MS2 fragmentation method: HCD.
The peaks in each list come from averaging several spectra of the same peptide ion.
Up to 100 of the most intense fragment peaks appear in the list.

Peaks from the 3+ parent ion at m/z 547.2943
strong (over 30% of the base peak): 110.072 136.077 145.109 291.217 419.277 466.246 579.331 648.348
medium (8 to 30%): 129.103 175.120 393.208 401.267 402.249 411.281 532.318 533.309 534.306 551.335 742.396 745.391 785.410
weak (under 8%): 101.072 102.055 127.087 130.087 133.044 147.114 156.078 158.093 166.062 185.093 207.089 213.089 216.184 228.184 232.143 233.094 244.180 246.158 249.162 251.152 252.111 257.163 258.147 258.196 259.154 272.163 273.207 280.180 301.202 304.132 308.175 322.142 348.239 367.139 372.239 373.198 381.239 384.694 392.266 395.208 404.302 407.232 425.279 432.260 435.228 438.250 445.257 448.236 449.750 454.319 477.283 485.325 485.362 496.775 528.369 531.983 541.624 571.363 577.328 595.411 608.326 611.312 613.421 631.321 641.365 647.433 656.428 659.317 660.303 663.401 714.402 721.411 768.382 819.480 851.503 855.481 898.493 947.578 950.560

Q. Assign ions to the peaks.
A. 291.217: y1, 419.277: y2, 534.306: y3, 648.348: y4, 785.410: y5, 393.208: y5²⁺, 898.493: y6, 449.750: y6²⁺, 308.175: b1, 395.208: b2, 466.246: b3, 579.331: b4, 742.396: b5, 855.481: b6, 496.775: b7²⁺, 611.312: b9²⁺, 273.207: y1-H2O, 401.267: y2-H2O, 402.249: y2-NH3, 631.321: y4-NH3, 768.382: y5-NH3, 384.694: y5-NH3²⁺, 448.236: b3-H2O, 280.180: a1, 438.250: a3, 551.335: a4, 714.402: a5, 541.624: precursor-NH3³⁺, 251.152: int(IH), 252.111: int(HN), 272.163: int(SAL), 367.139: int(HND), 435.228: int(SALY), 101.072: immonium Q, 110.072: immonium H, 136.077: immonium Y, 145.109: tag ion

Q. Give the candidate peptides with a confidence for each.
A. (itraq4)-YSALYIHNDQK(itraq4) (prob. 99%)